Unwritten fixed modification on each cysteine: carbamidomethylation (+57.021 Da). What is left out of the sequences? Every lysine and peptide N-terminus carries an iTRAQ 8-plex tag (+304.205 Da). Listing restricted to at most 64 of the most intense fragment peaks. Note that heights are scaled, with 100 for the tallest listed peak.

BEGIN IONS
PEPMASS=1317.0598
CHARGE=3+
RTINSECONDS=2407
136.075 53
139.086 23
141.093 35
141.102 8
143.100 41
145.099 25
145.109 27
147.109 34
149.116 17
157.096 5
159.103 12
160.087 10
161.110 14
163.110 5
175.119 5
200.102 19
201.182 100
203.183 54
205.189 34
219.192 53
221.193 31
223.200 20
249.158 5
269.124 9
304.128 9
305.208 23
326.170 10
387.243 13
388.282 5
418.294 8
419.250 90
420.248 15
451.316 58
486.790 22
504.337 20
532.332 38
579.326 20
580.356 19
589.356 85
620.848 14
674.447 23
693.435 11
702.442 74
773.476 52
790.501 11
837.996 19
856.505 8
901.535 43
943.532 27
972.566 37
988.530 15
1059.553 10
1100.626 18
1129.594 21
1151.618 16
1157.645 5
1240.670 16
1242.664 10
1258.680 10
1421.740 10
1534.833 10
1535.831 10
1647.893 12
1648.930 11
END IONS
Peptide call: NLGIAQAQGTYILPLDADDKIADSYLEK picked at isotope +1
Posterior probability: 85%
Monoisotopic mass: 3947.1660 Da
Backbone bonds with an ion: 22 of 27
Protein: Glycosyl transferase (MAE_55250, B0JGT1)
Fragment annotation:
451.316	y1
580.356	y2
693.435	y3
856.505	y4
943.532	y5
1129.594	y7
1242.664	y8
837.996	y9²⁺
988.530	y12²⁺
419.250	b1
532.332	b2
589.356	b3
702.442	b4
773.476	b5
901.535	b6
972.566	b7
1100.626	b8
1157.645	b9
1258.680	b10
1421.740	b11
1534.833	b12
1647.893	b13
420.248	y4-NH3²⁺
1240.670	b10-H2O
504.337	a2
674.447	a4
200.102	int(AQ)
326.170	int(PLD)
136.075	imm. Y
305.208	whole tag
1535.831	b12 13C

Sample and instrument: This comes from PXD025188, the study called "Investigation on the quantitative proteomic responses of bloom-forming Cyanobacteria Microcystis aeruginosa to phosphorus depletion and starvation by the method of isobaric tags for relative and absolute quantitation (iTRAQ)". Species: Microcystis aeruginosa. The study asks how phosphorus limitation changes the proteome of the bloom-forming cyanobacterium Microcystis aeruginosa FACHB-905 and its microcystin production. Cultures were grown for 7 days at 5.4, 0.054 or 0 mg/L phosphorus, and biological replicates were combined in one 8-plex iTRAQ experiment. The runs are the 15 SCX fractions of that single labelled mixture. Experimental condition: strain: FACHB-905; material: cells; medium: BG-11 with varied phosphorus; time: 7 days; mixed conditions: phosphorus 5.4 mg/L (2 replicates), 0.054 mg/L (3 replicates), 0 mg/L (3 replicates); fraction: SCX fraction 9. Proteins were cut into peptides with trypsin. For these measurements the instrument was Q Exactive HF and fragmentation was done by HCD.